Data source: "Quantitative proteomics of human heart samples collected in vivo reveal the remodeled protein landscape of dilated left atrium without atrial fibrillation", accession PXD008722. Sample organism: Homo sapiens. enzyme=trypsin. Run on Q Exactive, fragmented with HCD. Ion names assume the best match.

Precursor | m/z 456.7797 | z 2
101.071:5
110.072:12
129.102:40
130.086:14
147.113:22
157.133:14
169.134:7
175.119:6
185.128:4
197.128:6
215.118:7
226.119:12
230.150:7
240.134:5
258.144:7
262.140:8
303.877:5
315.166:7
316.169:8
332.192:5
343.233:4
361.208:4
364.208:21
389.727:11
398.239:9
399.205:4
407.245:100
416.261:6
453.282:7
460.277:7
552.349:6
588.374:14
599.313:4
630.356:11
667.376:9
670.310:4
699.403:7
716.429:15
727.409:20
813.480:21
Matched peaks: y(1)+ (147.113), y(2)+ (262.140), y(3)+ (361.208), y(4)+ (460.277), y(5)+ (588.374), y(6)+ (716.429), y(7)+ (813.480), y(7)++ (407.245), b(2)+ (197.128), b(4)+ (453.282), b(5)+ (552.349), y(1)-H2O+ (129.102), y(1)-NH3+ (130.086), y(6)-NH3+ (699.403), y(7)-H2O++ (398.239), a(2)+ (169.134), int(PQ) (226.119), int(PQKVVD) (667.376), imm. Q (101.071)
Proposed peptides:
- VPQKVVDK, very strong, 99%
Modifications: none | Formula: C41H73N11O12 | Monoisotopic mass: 911.5440 Da | Precursor error: +0.9 ppm | Explained intensity: 65% | Cleavages seen: 7 of 7 | Precursor neutral mass: 911.545 Da | Stretches of unproven order: none